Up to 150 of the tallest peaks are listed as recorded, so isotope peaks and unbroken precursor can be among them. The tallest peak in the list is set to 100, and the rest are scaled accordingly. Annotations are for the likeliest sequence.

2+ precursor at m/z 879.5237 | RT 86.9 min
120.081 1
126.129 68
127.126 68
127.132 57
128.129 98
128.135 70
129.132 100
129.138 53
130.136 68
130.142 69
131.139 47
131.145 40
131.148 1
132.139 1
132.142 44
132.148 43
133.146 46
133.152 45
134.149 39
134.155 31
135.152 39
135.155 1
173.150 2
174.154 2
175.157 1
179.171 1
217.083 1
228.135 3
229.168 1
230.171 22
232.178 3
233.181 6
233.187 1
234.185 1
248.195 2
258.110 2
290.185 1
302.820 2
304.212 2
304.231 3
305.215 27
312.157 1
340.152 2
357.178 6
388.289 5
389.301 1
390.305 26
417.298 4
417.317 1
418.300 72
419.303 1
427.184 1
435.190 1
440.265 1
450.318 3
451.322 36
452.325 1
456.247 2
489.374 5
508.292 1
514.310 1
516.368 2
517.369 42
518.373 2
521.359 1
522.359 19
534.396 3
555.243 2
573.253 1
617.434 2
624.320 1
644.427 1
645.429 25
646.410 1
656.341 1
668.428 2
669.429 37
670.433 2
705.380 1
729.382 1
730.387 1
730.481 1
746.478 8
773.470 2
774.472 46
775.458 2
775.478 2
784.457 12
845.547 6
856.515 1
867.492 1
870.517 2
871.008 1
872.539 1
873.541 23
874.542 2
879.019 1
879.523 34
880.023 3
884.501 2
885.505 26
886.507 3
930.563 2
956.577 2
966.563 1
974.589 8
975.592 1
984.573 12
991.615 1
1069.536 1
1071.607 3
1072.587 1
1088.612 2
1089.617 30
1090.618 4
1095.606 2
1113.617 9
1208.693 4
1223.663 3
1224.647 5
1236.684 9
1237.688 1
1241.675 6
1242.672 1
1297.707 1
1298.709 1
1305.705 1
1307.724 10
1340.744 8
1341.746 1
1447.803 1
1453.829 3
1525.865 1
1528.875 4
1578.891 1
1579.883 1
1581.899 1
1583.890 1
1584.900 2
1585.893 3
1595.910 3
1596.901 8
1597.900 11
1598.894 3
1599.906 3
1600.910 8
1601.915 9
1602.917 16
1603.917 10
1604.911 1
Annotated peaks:
120.081 imm F
126.129 tag reporter
127.126 tag reporter
127.132 tag reporter
128.129 tag reporter
128.135 tag reporter
129.132 tag reporter
129.138 tag reporter
130.136 tag reporter
130.142 tag reporter
131.139 tag reporter
131.145 tag reporter
131.148 tag reporter
132.139 tag reporter
132.142 tag reporter
132.148 tag reporter
133.146 tag reporter
133.152 tag reporter
134.149 tag reporter
134.155 tag reporter
135.152 tag reporter
135.155 tag reporter
217.083 internal TD
228.135 internal VQ
258.110 internal QE
305.215 intact tag
357.178 internal VQE
390.305 a1
418.300 b1
419.303 b1 M+1
435.190 internal TDFA
451.322 y1
452.325 y1 M+1
456.247 internal VQEV
489.374 a2
517.369 b2
518.373 b2 M+1
522.359 y2
617.434 a3
645.429 b3
669.429 y3
670.433 y3 M+1
746.478 a4
774.472 b4
775.478 b4 M+1
784.457 y4
845.547 a5
856.515 b5-17
867.492 y5-18
870.517 parent-18^2
873.541 b5
874.542 b5 M+1
879.523 parent^2
880.023 parent^2 M+1
885.505 y5
886.507 y5 M+1
956.577 b6-18
966.563 y6-18
974.589 b6
975.592 b6 M+1
984.573 y6
1071.607 b7-18
1072.587 b7-17
1089.617 b7
1090.618 b7 M+1
1095.606 y7-18
1113.617 y7
1208.693 a8
1223.663 y8-18
1224.647 y8-17
1236.684 b8
1237.688 b8 M+1
1241.675 y8
1242.672 y8 M+1
1307.724 b9
1340.744 y9
1341.746 y9 M+1
Proposed peptides:
- (tmtpro)-LVQEVTDFAK(tmtpro) [99%]
Calculated monoisotopic mass: 1757.0220 Da; Backbone bonds with an ion: 9 of 9; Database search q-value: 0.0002; Source protein: Albumin (Alb, P07724); Residues: 66-75; Protein's organism: Mus musculus

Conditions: The sample analysed here came from Mus musculus. Enzyme used for proteolysis: trypsin. Data were collected with HCD fragmentation on Q Exactive HF.